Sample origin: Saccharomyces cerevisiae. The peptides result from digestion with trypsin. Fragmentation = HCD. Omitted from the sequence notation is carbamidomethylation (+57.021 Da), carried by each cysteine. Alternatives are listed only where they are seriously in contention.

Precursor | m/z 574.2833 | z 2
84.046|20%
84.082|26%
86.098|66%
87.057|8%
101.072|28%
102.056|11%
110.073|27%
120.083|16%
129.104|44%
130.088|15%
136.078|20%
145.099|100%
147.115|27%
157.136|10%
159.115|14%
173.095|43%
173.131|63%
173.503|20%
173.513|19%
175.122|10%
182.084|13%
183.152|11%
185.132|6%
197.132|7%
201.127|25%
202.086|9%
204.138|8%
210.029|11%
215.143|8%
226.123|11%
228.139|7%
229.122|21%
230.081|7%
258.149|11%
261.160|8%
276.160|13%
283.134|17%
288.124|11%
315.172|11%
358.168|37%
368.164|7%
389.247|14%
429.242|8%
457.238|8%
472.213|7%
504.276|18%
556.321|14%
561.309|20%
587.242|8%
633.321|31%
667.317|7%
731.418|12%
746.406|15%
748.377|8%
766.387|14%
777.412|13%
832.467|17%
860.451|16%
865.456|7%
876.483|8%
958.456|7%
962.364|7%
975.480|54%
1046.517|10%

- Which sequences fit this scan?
  TADNLEDIEK
Conf.: confident
Lower-ranked matches: none found

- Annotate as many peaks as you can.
  84.046 imm(E-H2O), 84.082 imm(K-NH3), 86.098 imm(L/I), 87.057 imm(N), 102.056 imm(E), 129.104 y1-H2O, 130.088 y1-NH3, 145.099 a2, 147.115 y1, 173.095 b2, 258.149 y2-H2O, 276.160 y2, 288.124 b3, 358.168 internal LED, 389.247 y3, 472.213 internal DNLE, 504.276 y4, 633.321 y5, 746.406 y6, 860.451 y7, 958.456 y8-NH3, 975.480 y8, 1046.517 y9

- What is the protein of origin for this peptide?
  Protein PBDC1 homolog (YPL225W, Q08971), residues 8 to 17.